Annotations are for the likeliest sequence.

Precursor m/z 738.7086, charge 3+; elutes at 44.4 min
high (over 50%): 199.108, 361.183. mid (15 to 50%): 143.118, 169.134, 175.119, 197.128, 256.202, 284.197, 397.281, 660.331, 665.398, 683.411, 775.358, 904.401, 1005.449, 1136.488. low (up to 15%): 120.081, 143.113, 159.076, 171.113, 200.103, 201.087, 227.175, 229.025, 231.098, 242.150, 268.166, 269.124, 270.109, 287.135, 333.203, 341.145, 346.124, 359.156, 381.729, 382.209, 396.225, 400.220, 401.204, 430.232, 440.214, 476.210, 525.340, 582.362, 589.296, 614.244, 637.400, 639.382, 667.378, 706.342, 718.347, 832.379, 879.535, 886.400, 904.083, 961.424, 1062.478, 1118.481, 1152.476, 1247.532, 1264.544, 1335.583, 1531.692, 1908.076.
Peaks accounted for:
| m/z | ion |
|---|---|
| 143.12 | a1+ |
| 159.08 | internal-GT |
| 169.13 | internal-PV-CO |
| 171.11 | b1+ |
| 175.12 | y1+ |
| 197.13 | internal-PV |
| 199.11 | internal-TP |
| 200.10 | internal-AQ |
| 227.18 | internal-LL |
| 231.10 | internal-TE |
| 242.15 | internal-LQ |
| 256.20 | a2+ |
| 268.17 | internal-PVA |
| 284.20 | b2+ |
| 287.14 | y2-NH3+ |
| 346.12 | internal-TED |
| 361.18 | y3+ |
| 396.23 | internal-PVAQ |
| 397.28 | b3+ |
| 400.22 | internal-LQGT |
| 476.21 | y4+ |
| 525.34 | b4+ |
| 582.36 | b5+ |
| 589.30 | y5+ |
| 660.33 | y6+ |
| 665.40 | b6-H2O+ |
| 683.41 | b6+ |
| 775.36 | y7+ |
| 879.54 | b8+ |
| 904.40 | y8+ |
| 1005.45 | y9+ |
| 1118.48 | y10-H2O+ |
| 1136.49 | y10+ |
| 1247.53 | y11-NH3+ |
| 1264.54 | y11+ |
| 1335.58 | y12+ |
Proposed peptide: [+57.0215]-ILLQGTPVAQMTEDAIDGER, strong
Mods: carbamidomethylation on the N-terminus | Mass error: +1.9 ppm | Cleavages seen: 17 of 19 | Protein match: Complement C3 (C3, Q2UVX4) | Residues: 979-998 | Organism: Bos taurus | Residues whose order the peaks leave open: P7-V8, G18-E19

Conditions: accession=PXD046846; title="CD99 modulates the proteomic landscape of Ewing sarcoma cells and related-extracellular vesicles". The sample was taken from Homo sapiens. Experimental condition: strain: TC-71; material: extracellular vesicles from cell culture medium; health: Ewing sarcoma; medium: IMDM with 10% vesicle-depleted fetal bovine serum; time: 24 h conditioning; extract: RIPA lysate, tryptic digest. The protease used was trypsin. Run on Q Exactive.